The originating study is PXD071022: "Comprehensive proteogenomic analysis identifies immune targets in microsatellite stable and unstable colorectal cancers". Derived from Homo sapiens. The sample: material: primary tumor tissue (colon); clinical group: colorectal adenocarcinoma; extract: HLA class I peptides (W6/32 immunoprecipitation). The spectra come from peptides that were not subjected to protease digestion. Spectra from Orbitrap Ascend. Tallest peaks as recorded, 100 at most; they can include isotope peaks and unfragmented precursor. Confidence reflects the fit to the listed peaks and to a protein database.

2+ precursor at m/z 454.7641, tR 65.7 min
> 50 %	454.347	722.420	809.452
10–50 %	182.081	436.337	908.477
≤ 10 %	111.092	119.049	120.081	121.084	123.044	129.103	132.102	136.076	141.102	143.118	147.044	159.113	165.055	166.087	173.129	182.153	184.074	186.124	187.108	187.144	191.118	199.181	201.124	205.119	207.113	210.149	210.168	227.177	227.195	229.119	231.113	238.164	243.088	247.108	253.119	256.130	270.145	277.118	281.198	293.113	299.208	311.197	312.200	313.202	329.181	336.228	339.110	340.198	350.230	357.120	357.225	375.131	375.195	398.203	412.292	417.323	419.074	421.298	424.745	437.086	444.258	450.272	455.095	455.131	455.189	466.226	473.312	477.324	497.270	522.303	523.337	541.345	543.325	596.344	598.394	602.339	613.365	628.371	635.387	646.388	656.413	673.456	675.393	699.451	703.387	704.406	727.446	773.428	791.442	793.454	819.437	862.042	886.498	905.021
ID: VSSLRLAY (prob. 0.99)
Elemental formula: C41H69N11O12
Calculated mass: 907.5127 Da
Error: +1.0 ppm
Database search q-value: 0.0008
Protein's organism: Homo sapiens
Peaks accounted for: 182.081 y1; 253.119 y2; 522.303 y4; 635.387 y5; 722.420 y6; 809.452 y7; 187.108 b2; 543.325 b5; 656.413 b6; 727.446 b7; 704.406 y6-H2O; 791.442 y7-H2O; 256.130 b3-H2O; 159.113 a2; 699.451 a7; 173.129 SL-CO internal; 201.124 SL internal; 357.225 SLR internal; 444.258 SSLR internal; 136.076 immonium Y